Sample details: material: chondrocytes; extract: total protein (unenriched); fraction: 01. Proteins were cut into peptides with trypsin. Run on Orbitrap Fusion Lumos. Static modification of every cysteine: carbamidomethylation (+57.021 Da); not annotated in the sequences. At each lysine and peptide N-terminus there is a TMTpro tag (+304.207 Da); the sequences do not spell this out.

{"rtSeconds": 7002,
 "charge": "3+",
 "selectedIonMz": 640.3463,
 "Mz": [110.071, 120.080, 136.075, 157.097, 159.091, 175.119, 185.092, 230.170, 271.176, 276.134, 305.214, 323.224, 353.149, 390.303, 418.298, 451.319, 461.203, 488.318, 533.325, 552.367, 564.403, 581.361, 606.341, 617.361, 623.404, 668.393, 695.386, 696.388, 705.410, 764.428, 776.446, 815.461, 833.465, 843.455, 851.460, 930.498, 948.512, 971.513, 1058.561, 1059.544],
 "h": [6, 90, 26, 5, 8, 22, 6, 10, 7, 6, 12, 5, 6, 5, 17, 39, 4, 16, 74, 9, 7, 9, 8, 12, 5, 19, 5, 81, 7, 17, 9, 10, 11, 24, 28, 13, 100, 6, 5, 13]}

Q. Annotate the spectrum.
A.
- y1, 175.119
- y4, 488.318
- y5, 617.361
- y6, 764.428
- y7, 851.460
- y8, 948.512
- b1, 418.298
- b2, 533.325
- b3, 696.388
- b4, 843.455
- b5, 971.513
- y2-NH3, 271.176
- y8-H2O, 930.498
- y9-H2O, 1058.561
- y9-NH3, 1059.544
- a1, 390.303
- a3, 668.393
- a4, 815.461
- PS-CO internal, 157.097
- PS internal, 185.092
- FQ internal, 276.134
- PSFE internal, 461.203
- immonium F, 120.080
- immonium Y, 136.075
- intact tag, 305.214

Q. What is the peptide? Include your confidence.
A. LDYFQPSFESLIR, probability 0.99

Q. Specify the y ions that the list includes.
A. y1, y4, y5, y6, y7 and y8.